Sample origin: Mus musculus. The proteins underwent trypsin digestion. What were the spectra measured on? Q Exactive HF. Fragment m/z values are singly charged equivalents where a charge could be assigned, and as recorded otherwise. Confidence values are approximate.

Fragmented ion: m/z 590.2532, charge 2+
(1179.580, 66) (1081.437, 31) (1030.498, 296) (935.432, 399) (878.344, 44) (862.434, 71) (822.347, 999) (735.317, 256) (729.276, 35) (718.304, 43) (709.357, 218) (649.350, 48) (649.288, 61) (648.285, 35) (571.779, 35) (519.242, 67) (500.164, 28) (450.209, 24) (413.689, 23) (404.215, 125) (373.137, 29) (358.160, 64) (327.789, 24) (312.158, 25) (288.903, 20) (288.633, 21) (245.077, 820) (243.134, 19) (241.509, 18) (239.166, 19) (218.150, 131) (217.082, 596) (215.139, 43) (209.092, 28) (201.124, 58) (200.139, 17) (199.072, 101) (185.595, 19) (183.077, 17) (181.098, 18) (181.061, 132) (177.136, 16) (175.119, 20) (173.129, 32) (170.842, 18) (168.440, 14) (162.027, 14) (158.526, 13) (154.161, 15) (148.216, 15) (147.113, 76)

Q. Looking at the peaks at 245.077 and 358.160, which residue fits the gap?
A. Difference 113.083, in line with leucine or isoleucine (L/I) (residue mass 113.084).

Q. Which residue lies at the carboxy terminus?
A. Lysine, K.

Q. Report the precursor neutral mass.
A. A neutral mass of 1178.492 Da follows from (m/z − 1.00728) × 2.

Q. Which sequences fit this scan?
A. DELSSEDGEAK
Confidence: almost certain, 99%

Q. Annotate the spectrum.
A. y1 147.113 | y2-H2O 200.139 | y2-NH3 201.124 | EL-CO internal 215.139 | a2 217.082 | y2 218.150 | EL internal 243.134 | b2 245.077 | b3 358.160 | DGEA internal 373.137 | y4 404.215 | y5 519.242 | y6 648.285 | y7 735.317 | y8 822.347 | y9 935.432

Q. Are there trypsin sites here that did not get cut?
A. No, none.

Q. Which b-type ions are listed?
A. b2 and b3.